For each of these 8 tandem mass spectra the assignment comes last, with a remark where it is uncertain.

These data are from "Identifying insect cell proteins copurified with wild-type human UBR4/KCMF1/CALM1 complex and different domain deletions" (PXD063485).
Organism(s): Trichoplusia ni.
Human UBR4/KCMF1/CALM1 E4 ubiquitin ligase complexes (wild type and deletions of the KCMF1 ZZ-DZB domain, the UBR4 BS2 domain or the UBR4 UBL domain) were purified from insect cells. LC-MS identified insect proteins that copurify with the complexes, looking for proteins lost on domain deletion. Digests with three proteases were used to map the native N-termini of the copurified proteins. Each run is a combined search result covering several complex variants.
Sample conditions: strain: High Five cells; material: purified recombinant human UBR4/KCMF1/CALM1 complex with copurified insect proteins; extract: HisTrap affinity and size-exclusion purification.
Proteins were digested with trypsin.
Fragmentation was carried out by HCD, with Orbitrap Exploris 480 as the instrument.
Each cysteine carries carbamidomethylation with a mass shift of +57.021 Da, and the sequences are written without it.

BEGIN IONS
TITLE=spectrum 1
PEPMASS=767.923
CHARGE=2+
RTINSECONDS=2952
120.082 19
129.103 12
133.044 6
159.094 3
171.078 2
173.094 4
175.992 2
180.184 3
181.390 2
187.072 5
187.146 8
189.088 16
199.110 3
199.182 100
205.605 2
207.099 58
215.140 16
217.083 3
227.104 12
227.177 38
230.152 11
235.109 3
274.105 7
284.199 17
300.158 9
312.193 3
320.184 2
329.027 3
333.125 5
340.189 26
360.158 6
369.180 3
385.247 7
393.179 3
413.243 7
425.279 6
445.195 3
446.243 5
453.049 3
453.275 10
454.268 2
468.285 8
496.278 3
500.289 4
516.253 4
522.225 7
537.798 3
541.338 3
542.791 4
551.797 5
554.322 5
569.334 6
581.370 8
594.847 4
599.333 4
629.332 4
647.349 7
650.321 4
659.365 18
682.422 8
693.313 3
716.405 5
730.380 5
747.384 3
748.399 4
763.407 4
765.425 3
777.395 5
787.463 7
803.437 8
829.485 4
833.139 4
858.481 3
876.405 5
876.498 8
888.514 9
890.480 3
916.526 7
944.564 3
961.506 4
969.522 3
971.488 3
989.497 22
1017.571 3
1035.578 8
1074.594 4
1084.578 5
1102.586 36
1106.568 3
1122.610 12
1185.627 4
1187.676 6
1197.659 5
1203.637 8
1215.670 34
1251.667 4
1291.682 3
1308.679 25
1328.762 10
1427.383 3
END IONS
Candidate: LLGESFTKPEIITS
ID confidence: 99%
Annotation: 120.08 Imm-F; 187.07 internal-GE; 187.15 internal-IT-CO; 189.09 y2-H2O+; 199.11 internal-PE-CO; 199.18 a2+; 207.10 y2+; 215.14 internal-IT; 217.08 internal-ES; 227.10 internal-PE; 227.18 b2+; 230.15 internal-TK; 235.11 internal-SF; 274.11 internal-GES; 284.20 b3+; 300.16 internal-LGE; 320.18 y3+; 340.19 internal-PEI; 385.25 a4+; 413.24 b4+; 453.28 internal-PEII; 468.29 internal-KPEI; 542.79 b10-H2O++; 551.80 b10++; 554.32 internal-PEIIT; 599.33 b11-H2O++; 629.33 b6-H2O+; 647.35 b6+; 659.37 y6+; 730.38 b7-H2O+; 748.40 b7+; 787.46 y7+; 858.48 b8-H2O+; 876.50 b8+; 888.51 y8+; 1017.57 y9-H2O+; 1035.58 y9+; 1074.59 a10+; 1084.58 b10-H2O+; 1102.59 b10+; 1122.61 y10+; 1187.68 a11+; 1197.66 b11-H2O+; 1215.67 b11+; 1251.67 y11+; 1308.68 y12+; 1328.76 b12+

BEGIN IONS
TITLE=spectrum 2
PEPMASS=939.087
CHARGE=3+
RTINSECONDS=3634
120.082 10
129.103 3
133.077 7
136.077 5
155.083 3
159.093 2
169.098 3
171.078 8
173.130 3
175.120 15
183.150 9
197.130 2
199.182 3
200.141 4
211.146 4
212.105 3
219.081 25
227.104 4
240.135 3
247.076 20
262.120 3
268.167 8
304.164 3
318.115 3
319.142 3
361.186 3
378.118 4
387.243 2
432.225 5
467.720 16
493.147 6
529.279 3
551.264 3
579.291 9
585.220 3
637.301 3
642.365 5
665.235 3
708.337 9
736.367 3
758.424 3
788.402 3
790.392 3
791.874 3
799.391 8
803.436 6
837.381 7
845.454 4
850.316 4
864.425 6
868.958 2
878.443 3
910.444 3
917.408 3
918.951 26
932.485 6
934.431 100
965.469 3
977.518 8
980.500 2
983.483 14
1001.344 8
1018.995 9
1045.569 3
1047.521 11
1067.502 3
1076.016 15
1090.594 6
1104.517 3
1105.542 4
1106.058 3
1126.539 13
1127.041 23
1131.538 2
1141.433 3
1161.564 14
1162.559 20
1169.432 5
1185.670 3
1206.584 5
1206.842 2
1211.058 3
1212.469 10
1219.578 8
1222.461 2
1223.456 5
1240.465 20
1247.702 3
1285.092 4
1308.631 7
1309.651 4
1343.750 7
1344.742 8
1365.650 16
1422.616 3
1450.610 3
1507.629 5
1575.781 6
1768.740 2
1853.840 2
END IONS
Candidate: DMMDATNAEPAAPIGFNLPEEFQER and a sodium ion in place of a proton (+21.982 Da), position not fixed by the fragments
ID confidence: 90%
Annotation: 120.08 Imm-F; 169.10 internal-PA; 175.12 y1+; 183.15 internal-PI-CO; 211.15 internal-PI; 219.08 a2+; 227.10 internal-PE; 240.14 internal-PAA; 247.08 b2+; 262.12 internal-FN; 268.17 internal-PIG; 304.16 y2+; 318.12 internal-MDA; 319.14 internal-GFN; 378.12 b3+; 432.23 y3+; 467.72 y7++; 493.15 b4+; 529.28 internal-PIGFN; 579.29 y4+; 642.37 internal-PIGFNL; 665.24 b6+; 708.34 y5+; 788.40 y13++; 837.38 y6+; 850.32 b8+; 917.41 y7-NH3+; 934.43 y7+; 983.48 y17++; 1001.34 b9+; 1019.00 y18++; 1047.52 y8+; 1067.50 y19-NH3++; 1076.02 y19++; 1126.54 y20++; 1127.04 y20++ isotope; 1141.43 a11+; 1161.56 y9+; 1169.43 b11+; 1211.06 y22-NH3++; 1212.47 a12+; 1219.58 y22++; 1222.46 b12-H2O+; 1223.46 b12-NH3+; 1240.47 b12+; 1285.09 y23++; 1308.63 y10+; 1365.65 y11+; 1422.62 a14+; 1450.61 b14+; 1507.63 b15+; 1575.78 y13+; 1768.74 b17+

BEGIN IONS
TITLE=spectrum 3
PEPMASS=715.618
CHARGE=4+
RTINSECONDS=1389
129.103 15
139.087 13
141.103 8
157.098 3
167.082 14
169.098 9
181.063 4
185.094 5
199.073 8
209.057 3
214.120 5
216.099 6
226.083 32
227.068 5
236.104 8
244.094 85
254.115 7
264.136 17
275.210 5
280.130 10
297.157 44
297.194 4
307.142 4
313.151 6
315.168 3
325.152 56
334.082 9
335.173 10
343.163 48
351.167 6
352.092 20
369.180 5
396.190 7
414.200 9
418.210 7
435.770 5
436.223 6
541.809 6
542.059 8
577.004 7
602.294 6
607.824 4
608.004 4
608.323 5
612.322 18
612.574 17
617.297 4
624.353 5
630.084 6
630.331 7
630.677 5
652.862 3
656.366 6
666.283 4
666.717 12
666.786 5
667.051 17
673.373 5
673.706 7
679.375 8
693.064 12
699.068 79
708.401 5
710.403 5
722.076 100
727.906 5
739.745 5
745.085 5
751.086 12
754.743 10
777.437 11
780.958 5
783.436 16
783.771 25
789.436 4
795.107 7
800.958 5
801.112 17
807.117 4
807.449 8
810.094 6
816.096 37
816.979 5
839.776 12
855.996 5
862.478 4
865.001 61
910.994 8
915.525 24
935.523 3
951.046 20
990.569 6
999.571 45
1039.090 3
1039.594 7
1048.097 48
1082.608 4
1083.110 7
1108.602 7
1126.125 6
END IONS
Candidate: ENVAPSS(+79.97)PPATPAKPAPAPERRPADKK
ID confidence: 95%
Annotation: 129.10 y1-H2O+; 141.10 internal-AP-CO; 157.10 internal-PS-CO; 167.08 internal-PS-H2O; 169.10 internal-AP; 185.09 internal-PS; 214.12 internal-NV; 216.10 a2+; 226.08 b2-H2O+; 227.07 b2-NH3+; 244.09 b2+; 275.21 y2+; 297.19 internal-PAK; 315.17 a3+; 325.15 b3-H2O+; 334.08 internal-PSS(+79.97)-H2O; 343.16 b3+; 352.09 internal-PSS(+79.97); 396.19 b4-H2O+; 414.20 b4+; 435.77 y7++; 577.00 y16+++; 624.35 y11-NH3++; 630.08 y24++++; 630.33 y24++++ isotope; 666.72 y19+++; 667.05 y19+++ isotope; 699.07 y20+++; 708.40 y13-NH3++; 780.96 y14++; 816.10 y23+++; 839.78 y24+++; 856.00 y16-H2O++; 865.00 y16++; 915.53 y17++; 951.05 y18++; 990.57 y19-H2O++; 999.57 y8+; 1039.09 y20-H2O++; 1039.59 y20-NH3++; 1048.10 y20++; 1082.61 y21-H3PO4++; 1083.11 y21-H3PO4++ isotope; 1126.13 y22-H3PO4++

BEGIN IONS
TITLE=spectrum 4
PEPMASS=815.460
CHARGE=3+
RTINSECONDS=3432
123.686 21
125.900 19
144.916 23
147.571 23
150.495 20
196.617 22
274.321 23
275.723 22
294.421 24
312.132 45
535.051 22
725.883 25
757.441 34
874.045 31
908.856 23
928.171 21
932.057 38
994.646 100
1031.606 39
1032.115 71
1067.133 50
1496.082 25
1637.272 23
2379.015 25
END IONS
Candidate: SSHASLN(+0.98)GRPTLLDPAVNVLILR
ID confidence: 50%
Other candidates: anything else (50%)
Annotation: 312.13 b3+; 725.88 b14++; 757.44 y21+++; 874.05 y16++; 994.65 y9+; 1031.61 y19++; 1032.12 y19++ isotope; 1067.13 y20++

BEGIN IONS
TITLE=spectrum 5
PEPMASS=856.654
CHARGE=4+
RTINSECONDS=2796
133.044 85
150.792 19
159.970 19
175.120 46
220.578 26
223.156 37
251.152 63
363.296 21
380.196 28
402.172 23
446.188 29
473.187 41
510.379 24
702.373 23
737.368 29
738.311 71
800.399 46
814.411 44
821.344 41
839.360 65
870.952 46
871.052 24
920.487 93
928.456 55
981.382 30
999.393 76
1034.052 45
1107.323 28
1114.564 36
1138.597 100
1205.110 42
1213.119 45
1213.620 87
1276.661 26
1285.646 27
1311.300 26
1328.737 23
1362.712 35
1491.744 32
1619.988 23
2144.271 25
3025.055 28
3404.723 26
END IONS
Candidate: HLEENN(+0.98)TCPTCNIVIHQSHPLQYISFDR
ID confidence: 65%
Other candidates: HLEEN(+0.98)NTCPTCNIVIHQSHPLQYISFDR (25%)
The peaks do not settle the modification site.
Annotation (top candidate): 133.04 Imm-C(cam); 175.12 y1+; 223.16 a2+; 251.15 b2+; 380.20 b3+; 473.19 internal-PTCN; 737.37 y12-NH3++; 738.31 b6+; 800.40 y6+; 814.41 y13++; 821.34 b7-H2O+; 839.36 b7+; 870.95 y14++; 920.49 y15++; 928.46 y7+; 981.38 b8-H2O+; 999.39 b8+; 1034.05 y17++; 1138.60 y9+; 1213.12 y20++; 1213.62 y20++ isotope

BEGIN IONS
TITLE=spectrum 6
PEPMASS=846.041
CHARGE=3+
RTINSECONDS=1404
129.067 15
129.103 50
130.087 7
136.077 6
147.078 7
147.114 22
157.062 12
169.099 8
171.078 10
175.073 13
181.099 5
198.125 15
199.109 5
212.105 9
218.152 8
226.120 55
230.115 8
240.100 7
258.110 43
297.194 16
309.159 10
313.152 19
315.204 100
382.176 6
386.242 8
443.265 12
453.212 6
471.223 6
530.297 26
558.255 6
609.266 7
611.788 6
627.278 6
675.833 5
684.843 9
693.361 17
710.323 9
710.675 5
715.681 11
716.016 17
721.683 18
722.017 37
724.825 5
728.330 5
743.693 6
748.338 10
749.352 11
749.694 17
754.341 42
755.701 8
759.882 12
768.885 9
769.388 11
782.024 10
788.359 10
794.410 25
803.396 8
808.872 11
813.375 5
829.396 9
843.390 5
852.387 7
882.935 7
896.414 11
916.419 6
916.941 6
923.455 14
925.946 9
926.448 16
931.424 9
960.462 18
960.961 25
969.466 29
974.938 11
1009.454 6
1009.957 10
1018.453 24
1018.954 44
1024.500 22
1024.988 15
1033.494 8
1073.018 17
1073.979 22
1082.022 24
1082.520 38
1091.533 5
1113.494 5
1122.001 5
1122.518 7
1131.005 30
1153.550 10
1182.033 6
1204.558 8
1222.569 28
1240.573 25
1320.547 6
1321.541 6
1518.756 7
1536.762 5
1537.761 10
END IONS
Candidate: SSTPQSSASSPAKS(+79.97)ETETYSGAPAK
ID confidence: 70%
Other candidates: SSTPQSSASS(+79.97)PAKSETETYSGAPAK (25%)
The peaks do not settle the modification site.
Annotation (top candidate): 129.07 internal-GA; 129.10 y1-H2O+; 130.09 y1-NH3+; 136.08 Imm-Y; 147.08 a2+; 147.11 y1+; 157.06 b2-H2O+; 169.10 internal-PA; 175.07 b2+; 181.10 internal-TP-H2O; 198.13 internal-PQ-CO; 199.11 internal-TP; 218.15 y2+; 226.12 internal-PQ; 258.11 b3-H2O+; 297.19 y3-H2O+; 313.15 internal-PQS; 315.20 y3+; 386.24 y4+; 443.27 y5+; 471.22 internal-PQSSA; 530.30 y6+; 558.26 internal-PQSSAS; 611.79 y12-H3PO4++; 675.83 y13-H3PO4++; 693.36 y7+; 724.83 y13++; 728.33 b8-H2O+; 754.34 y22+++; 759.88 y15-H3PO4++; 794.41 y8+; 803.40 y16-H3PO4++; 808.87 y15++; 843.39 y16-H2O++; 852.39 y16++; 923.46 y9+; 925.95 y19-H3PO4++; 926.45 y19-H3PO4++ isotope; 931.42 y18++; 969.47 y20-H3PO4++; 974.94 y19++; 1009.45 y20-H2O++; 1009.96 y20-H2O++ isotope; 1018.45 y20++; 1018.95 y20++ isotope; 1024.50 y10+; 1033.49 y21-H3PO4++; 1073.98 y21-NH3++; 1082.02 y22-H3PO4++; 1082.52 y22-H3PO4++ isotope; 1122.00 y22-H2O++; 1131.01 y22++; 1153.55 y11+; 1222.57 y12-H3PO4+; 1320.55 y12+; 1321.54 y12+ isotope; 1518.76 y15-H3PO4+

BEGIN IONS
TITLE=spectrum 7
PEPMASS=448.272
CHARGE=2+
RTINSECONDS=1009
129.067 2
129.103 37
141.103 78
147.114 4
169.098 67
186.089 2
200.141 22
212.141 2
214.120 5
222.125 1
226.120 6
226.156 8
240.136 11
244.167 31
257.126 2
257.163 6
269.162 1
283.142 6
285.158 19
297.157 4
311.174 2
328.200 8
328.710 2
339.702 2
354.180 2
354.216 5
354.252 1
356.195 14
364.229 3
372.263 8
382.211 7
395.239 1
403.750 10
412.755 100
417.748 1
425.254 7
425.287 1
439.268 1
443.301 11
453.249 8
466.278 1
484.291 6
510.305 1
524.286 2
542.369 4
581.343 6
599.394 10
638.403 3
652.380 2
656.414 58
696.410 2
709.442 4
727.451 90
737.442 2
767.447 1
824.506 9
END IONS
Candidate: APAGGVAKPK
ID confidence: 99%
Annotation: 129.07 internal-AG; 129.10 y1-H2O+; 141.10 a2+; 147.11 y1+; 169.10 b2+; 186.09 internal-AGG; 200.14 internal-AK; 212.14 a3+; 214.12 internal-GGV; 222.13 b3-H2O+; 226.12 internal-PAG; 226.16 y2-H2O+; 240.14 b3+; 244.17 y2+; 269.16 a4+; 283.14 internal-PAGG; 285.16 internal-AGGV; 297.16 b4+; 328.71 y7++; 354.18 b5+; 354.25 y3-H2O+; 364.23 y8++; 372.26 y3+; 382.21 internal-PAGGV; 412.76 y9++; 425.25 a6+; 425.29 y4-H2O+; 439.27 p-H2O++; 443.30 y4+; 453.25 b6+; 524.29 b7+; 542.37 y5+; 599.39 y6+; 652.38 b8+; 656.41 y7+; 727.45 y8+; 824.51 y9+

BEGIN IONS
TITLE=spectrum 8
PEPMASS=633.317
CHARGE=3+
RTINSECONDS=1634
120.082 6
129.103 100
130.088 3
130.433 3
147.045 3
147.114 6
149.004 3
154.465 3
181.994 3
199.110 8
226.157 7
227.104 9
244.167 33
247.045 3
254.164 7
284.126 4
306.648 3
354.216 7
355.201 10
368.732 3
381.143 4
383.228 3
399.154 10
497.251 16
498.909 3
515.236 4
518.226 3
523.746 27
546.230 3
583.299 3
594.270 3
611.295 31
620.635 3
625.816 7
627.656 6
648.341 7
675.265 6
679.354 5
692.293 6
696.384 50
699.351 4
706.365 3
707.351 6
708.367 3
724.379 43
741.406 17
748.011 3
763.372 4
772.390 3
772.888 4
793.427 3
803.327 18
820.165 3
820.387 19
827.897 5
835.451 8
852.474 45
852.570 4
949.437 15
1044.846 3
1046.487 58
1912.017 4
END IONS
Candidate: RPQDNLKPEGDFEQPK
ID confidence: 90%
Annotation: 120.08 Imm-F; 129.10 y1-H2O+; 130.09 y1-NH3+; 147.11 y1+; 199.11 internal-PE-CO; 226.16 y2-H2O+; 227.10 internal-PE; 244.17 y2+; 254.16 b2+; 284.13 internal-PEG; 354.22 y3-H2O+; 355.20 y3-NH3+; 399.15 internal-PEGD; 497.25 b4+; 515.24 y9-NH3++; 523.75 y9++; 583.30 a5+; 594.27 b5-NH3+; 611.30 b5+; 625.82 b11++; 627.66 p-NH3+++; 648.34 y5+; 675.27 internal-PEGDFE; 696.38 a6+; 699.35 b12++; 706.37 b6-H2O+; 707.35 b6-NH3+; 724.38 b6+; 763.37 y6+; 820.39 y7+; 827.90 b14++; 835.45 b7-NH3+; 852.47 b7+; 949.44 y8+; 1046.49 y9+